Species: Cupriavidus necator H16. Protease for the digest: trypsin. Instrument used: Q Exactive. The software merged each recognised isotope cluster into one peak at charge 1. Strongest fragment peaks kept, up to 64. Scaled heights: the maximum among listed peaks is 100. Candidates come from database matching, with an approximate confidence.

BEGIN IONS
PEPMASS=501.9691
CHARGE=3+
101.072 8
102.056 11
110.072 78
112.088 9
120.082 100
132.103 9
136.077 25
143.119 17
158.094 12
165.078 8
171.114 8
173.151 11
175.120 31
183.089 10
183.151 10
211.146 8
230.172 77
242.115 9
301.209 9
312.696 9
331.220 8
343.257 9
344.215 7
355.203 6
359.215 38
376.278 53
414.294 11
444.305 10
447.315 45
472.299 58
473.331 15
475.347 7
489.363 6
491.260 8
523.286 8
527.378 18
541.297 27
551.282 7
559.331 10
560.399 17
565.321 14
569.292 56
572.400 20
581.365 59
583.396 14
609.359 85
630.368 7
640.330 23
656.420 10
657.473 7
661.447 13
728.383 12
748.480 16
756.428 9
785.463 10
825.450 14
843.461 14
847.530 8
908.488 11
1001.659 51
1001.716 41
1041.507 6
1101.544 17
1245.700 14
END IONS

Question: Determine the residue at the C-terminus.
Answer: Lysine, i.e. K.

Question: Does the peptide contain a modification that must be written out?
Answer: Yes, as follows: a TMT 6/10/11-plex tag on the N-terminus and a TMT 6/10/11-plex tag on K9.

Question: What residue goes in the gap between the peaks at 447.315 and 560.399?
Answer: A difference of 113.084 is observed; it matches leucine or isoleucine (L/I), residue mass 113.084.

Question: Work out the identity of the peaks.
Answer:
- E immonium, 102.056
- H immonium, 110.072
- F immonium, 120.082
- intact tag, 230.172
- b1, 359.215
- y1, 376.278
- a2, 444.305
- y2, 447.315
- b2, 472.299
- y3, 560.399
- a3, 581.365
- b3, 609.359
- y4, 661.447
- y5, 748.480
- b4, 756.428
- b5-H2O, 825.450
- b5, 843.461

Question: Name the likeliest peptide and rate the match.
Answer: [+229.1629]-ELHFSTLAK[+229.1629] (very strong)

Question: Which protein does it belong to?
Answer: RNA polymerase sigma factor RpoS (rpoS, Q0K953), residues 138 to 146.

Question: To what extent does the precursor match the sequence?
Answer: Theoretical m/z 501.9694; mass error -0.5 ppm.

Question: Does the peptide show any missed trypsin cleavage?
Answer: No missed cleavages.

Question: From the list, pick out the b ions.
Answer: b1, b2, b3, b4 and b5.